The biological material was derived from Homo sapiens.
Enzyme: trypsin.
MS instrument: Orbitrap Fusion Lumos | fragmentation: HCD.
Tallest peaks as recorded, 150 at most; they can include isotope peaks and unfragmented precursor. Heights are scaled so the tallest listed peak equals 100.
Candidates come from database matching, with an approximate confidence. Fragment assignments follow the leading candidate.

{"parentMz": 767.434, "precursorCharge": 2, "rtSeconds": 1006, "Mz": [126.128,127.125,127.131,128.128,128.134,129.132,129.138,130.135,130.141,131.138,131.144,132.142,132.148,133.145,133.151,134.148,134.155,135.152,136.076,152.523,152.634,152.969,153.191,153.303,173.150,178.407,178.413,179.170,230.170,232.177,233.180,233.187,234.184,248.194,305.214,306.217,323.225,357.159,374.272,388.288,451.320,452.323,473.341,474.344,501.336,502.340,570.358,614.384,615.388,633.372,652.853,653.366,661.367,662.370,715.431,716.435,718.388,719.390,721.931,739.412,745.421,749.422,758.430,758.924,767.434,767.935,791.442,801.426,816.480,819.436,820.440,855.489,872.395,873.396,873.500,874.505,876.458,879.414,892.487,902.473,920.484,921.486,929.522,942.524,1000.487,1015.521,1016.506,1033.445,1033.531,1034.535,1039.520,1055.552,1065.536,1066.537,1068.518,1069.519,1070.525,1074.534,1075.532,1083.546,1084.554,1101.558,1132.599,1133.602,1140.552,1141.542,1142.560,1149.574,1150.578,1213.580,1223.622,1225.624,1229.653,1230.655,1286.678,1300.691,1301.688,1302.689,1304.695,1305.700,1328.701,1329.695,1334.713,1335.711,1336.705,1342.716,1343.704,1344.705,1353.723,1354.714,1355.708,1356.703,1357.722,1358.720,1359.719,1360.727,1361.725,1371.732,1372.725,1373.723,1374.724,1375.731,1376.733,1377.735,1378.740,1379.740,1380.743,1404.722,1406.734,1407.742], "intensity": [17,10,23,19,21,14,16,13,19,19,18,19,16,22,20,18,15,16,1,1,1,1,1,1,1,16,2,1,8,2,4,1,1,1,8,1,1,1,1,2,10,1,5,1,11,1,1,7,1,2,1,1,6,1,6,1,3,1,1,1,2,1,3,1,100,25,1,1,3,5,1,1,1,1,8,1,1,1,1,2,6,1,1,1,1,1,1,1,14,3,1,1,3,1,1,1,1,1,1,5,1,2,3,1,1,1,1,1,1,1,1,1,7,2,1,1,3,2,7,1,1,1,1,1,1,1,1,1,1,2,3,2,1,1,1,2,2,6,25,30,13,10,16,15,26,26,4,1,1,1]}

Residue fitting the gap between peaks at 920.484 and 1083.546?
The separation is 163.062, consistent with tyrosine (Y) at residue mass 163.063.

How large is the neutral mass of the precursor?
It comes to 1532.853 Da, via (m/z − 1.00728) × 2.

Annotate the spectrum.
451.320 y1 +K[TMTpro]; 614.384 y2 +Y; 715.431 y3 +T; 816.480 y4 +T; 873.500 y5 +G; 1033.531 y6 +C[Carbamidomethyl]; 1132.599 y7 +V; 501.336 b2 +[TMTpro]-PV; 661.367 b3 +C[Carbamidomethyl]; 718.388 b4 +G; 819.436 b5 +T; 920.484 b6 +T; 1083.546 b7 +Y; 855.489 y5-18; 1015.521 y6-18; 1016.506 y6-17; 801.426 b5-18; 902.473 b6-18; 1065.536 b7-18; 374.272 a1; 473.341 a2; 633.372 a3; 791.442 a5; 892.487 a6; 1055.552 a7; 758.430 p-18(2+); 767.434 p(2+); 136.076 immonium Y; 305.214 tag ion; 126.128 reporter; 127.125 reporter; 127.131 reporter; 128.128 reporter; 128.134 reporter; 129.132 reporter; 129.138 reporter; 130.135 reporter; 130.141 reporter; 131.138 reporter; 131.144 reporter; 132.142 reporter; 132.148 reporter; 133.145 reporter; 133.151 reporter; 134.148 reporter; 134.155 reporter; 135.152 reporter; 306.217 tag ion M+1; 452.323 y1 M+1; 474.344 a2 M+1; 502.340 b2 M+1; 615.388 y2 M+1; 662.370 b3 M+1; 716.435 y3 M+1; 719.390 b4 M+1; 767.935 p(2+) M+1; 820.440 b5 M+1; 874.505 y5 M+1; 921.486 b6 M+1; 1034.535 y6 M+1; 1066.537 b7-18 M+1; 1084.554 b7 M+1; 1133.602 y7 M+1

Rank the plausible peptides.
[TMTpro]-PVC[Carbamidomethyl]GTTYK[TMTpro] (prob. 99%)

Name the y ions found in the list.
y1, y2, y3, y4, y5, y6 and y7.

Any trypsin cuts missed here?
Count: 0.